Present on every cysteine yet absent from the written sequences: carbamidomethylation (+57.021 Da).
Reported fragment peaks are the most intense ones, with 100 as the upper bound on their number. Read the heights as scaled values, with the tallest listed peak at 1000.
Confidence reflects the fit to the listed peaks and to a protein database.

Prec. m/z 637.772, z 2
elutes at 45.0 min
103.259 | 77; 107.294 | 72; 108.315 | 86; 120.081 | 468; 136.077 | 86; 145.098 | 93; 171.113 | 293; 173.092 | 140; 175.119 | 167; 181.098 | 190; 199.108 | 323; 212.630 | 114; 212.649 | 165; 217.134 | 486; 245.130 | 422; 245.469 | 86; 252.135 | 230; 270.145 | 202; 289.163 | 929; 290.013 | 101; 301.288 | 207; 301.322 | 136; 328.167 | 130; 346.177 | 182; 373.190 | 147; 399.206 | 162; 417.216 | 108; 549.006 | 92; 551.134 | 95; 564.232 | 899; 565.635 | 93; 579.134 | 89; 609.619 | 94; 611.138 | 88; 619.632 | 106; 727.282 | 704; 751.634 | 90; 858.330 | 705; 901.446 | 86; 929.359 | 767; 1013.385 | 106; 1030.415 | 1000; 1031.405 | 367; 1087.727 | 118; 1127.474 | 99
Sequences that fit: {"FPTAMYCDNR": "99%"}
Formula: C54H79N15O17S2; Calculated mass: 1273.5220 Da; Explained intensity: 78%; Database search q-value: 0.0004; Observed mass: 1273.529 Da; Peptide ends: one end was not made by the enzyme; Order taken from the database: Y6-D8
Ion assignments:
* 120.081 = immonium F
* 136.077 = immonium Y
* 145.098 = internal-TA-CO
* 171.113 = internal-PT-CO
* 173.092 = internal-TA
* 175.119 = y1
* 181.098 = internal-PT-H2O
* 199.108 = internal-PT
* 217.134 = a2
* 245.130 = b2
* 252.135 = internal-PTA-H2O
* 270.145 = internal-PTA
* 289.163 = y2
* 328.167 = b3-H2O
* 346.177 = b3
* 399.206 = b4-H2O
* 417.216 = b4
* 564.232 = y9^2
* 727.282 = y5
* 858.330 = y6
* 929.359 = y7
* 1013.385 = y8-NH3
* 1030.415 = y8
* 1127.474 = y9

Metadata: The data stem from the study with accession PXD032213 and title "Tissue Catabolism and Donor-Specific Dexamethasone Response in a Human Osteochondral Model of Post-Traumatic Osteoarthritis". The sample analysed here came from Homo sapiens. Sample details: material: articular cartilage; clinical group: normal (Collins grade 0-1); treatment: no treatment; time: 21 days culture; medium: low-glucose phenol red-free DMEM. Digestion: trypsin. The instrument in this experiment was Q Exactive HF-X; ions were fragmented by HCD.